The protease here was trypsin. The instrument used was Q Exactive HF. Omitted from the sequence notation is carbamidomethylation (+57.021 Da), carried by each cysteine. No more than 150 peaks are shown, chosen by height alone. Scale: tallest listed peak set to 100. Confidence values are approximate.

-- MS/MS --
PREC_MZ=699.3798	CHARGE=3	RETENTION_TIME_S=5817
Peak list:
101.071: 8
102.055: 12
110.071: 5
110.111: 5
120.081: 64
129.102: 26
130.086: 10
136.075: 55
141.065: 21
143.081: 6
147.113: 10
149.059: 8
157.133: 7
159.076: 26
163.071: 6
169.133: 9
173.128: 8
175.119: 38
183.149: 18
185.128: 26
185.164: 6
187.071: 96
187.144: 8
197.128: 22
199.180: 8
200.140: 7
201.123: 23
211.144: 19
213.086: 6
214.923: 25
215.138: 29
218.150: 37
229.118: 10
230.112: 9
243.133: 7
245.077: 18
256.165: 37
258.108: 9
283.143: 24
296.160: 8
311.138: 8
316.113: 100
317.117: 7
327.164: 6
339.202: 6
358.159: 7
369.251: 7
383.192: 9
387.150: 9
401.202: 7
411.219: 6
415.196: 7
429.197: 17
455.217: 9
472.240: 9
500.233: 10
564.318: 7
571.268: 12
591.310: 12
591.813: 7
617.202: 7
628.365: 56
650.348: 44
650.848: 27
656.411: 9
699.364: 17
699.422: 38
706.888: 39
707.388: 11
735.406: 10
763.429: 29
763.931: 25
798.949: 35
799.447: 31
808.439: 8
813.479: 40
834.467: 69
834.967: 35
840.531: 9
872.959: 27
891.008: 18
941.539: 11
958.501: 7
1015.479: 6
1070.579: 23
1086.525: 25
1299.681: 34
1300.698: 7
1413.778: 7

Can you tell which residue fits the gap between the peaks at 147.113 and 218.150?
Observed 71.037, residue mass 71.037, matched to alanine (A).

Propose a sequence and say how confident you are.
ADEIAALLTQEQGKPLAEAK - confident

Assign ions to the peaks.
{"101.071": "Q immonium", "102.055": "E immonium", "129.102": "y1-18", "130.086": "y1-17", "143.081": "internal AA", "147.113": "y1", "157.133": "internal IA-28", "159.076": "a2", "183.149": "internal PL-28", "185.128": "internal IA", "187.071": "b2", "187.144": "internal LT-28", "197.128": "internal LT-18", "200.140": "y2-18", "201.123": "y2-17", "211.144": "internal PL", "215.138": "internal LT", "218.150": "y2", "230.112": "internal TQ", "243.133": "internal EI", "245.077": "internal DE", "256.165": "internal IAA", "258.108": "internal QE", "316.113": "b3", "317.117": "b3 13C", "358.159": "internal DEI", "369.251": "internal IAAL", "401.202": "y4-17", "411.219": "internal PLAE", "429.197": "b4", "472.240": "a5", "500.233": "b5", "571.268": "b6", "591.310": "y11-17^2", "591.813": "y11-17^2 13C", "628.365": "y6", "650.348": "y12^2", "650.848": "y12^2 13C", "706.888": "y13^2", "707.388": "y13^2 13C", "763.429": "y14^2", "763.931": "y14^2 13C", "798.949": "y15^2", "799.447": "y15^2 13C", "813.479": "y8", "834.467": "y16^2", "834.967": "y16^2 13C", "891.008": "y17^2", "941.539": "y9", "1070.579": "y10", "1299.681": "y12"}

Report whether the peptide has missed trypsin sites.
There are none.

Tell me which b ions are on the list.
b2, b3, b4, b5 and b6.